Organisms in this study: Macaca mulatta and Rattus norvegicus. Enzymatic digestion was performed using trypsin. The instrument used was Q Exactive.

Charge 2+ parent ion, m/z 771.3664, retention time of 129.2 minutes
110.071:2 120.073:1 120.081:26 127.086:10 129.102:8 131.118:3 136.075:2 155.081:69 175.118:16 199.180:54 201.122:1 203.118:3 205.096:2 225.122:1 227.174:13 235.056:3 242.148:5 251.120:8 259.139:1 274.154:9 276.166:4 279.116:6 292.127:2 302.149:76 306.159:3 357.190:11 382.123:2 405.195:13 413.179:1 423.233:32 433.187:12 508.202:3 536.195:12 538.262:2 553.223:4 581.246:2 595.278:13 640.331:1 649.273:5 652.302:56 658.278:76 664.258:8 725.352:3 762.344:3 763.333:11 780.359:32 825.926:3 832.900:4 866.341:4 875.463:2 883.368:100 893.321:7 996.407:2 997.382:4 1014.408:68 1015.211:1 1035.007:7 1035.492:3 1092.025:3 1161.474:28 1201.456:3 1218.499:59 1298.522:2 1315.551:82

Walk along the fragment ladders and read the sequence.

The neutral mass of the precursor (m/z 771.3664, 2+) is 1540.718 Da.

With water plus a proton (19.018) as the starting point, the y ladder from the C-terminus reads:
y1 175.118: +156.100 = R
y2 276.166: +101.048 = T
y3 423.233: +147.067 = F
y4 538.262: +115.029 = D
y5 595.278: +57.016 = G
y6 652.302: +57.024 = G
y7 780.359: +128.057 = Q
y8 883.368: +103.009 = C
y9 1014.408: +131.040 = M
y10 1161.474: +147.066 = F
y11 1218.499: +57.025 = G
y12 1315.551: +97.052 = P
Subtracting the last y ion from MH+: 226.17 = perhaps L/I + L/I

Reading, N- to C-terminus: <226.17>PGFMCQGGDFTR (unresolved stretches are given as masses).

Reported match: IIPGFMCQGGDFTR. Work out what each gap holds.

Gap 226.17 -> II (226.168)
Calculated mass 1540.717 Da; observed 1540.718 Da.

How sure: 99%
Fragment ions: 120.081: immonium F | 127.086: internal-PG-CO | 155.081: internal-PG | 175.118: y1 | 199.180: a2 | 205.096: internal-GF | 227.174: b2 | 235.056: internal-MC | 251.120: internal-FM-CO | 259.139: y2-NH3 | 276.166: y2 | 279.116: internal-FM | 302.149: internal-PGF | 382.123: internal-FMC | 423.233: y3 | 433.187: y8-H2O 2+ | 536.195: internal-PGFMC | 538.262: y4 | 581.246: y10 2+ | 595.278: y5 | 649.273: y12-H2O 2+ | 652.302: y6 | 658.278: y12 2+ | 664.258: internal-PGFMCQ | 762.344: y7-H2O | 763.333: y7-NH3 | 780.359: y7 | 866.341: y8-NH3 | 883.368: y8 | 996.407: y9-H2O | 997.382: y9-NH3 | 1014.408: y9 | 1161.474: y10 | 1218.499: y11 | 1298.522: y12-NH3 | 1315.551: y12